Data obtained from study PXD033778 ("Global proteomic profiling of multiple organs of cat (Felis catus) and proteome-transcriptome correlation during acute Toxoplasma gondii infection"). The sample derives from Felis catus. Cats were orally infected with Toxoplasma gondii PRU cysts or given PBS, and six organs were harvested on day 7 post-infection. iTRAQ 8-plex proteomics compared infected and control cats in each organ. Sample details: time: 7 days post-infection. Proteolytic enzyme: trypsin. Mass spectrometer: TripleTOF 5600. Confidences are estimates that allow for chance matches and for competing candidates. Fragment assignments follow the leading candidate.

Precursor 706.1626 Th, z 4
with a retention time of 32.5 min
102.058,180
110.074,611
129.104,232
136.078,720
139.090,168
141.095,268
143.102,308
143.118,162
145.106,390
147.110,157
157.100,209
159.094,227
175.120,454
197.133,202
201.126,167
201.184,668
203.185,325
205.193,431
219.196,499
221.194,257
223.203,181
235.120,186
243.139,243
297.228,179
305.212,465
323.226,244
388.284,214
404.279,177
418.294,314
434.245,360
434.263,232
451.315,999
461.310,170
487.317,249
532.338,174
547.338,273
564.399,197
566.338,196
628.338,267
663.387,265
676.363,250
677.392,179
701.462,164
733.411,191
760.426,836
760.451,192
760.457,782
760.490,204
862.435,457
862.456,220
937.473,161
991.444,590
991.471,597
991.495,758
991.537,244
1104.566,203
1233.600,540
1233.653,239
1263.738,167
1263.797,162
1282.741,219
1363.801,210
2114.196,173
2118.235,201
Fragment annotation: 305.212 = whole tag; 434.263 = b1; 451.315 = y1; 547.338 = b2; 566.338 = y2; 663.387 = y3; 733.411 = b4; 760.451 = y4; 862.456 = b5; 991.495 = b6; 1104.566 = b7; 1233.600 = b8; 1263.797 = y6
Hits:
* [iTRAQ8plex]-EIEGEEIEIVLAK[iTRAQ8plex]PPDK[iTRAQ8plex] (0.99)
Formula: C106[13C]21H213N28[15N]3O39 | Taxon: Felis catus | Measured neutral mass: 2820.621 Da | Residues the ladder does not order: E3-G4, I9-L11, A12-K13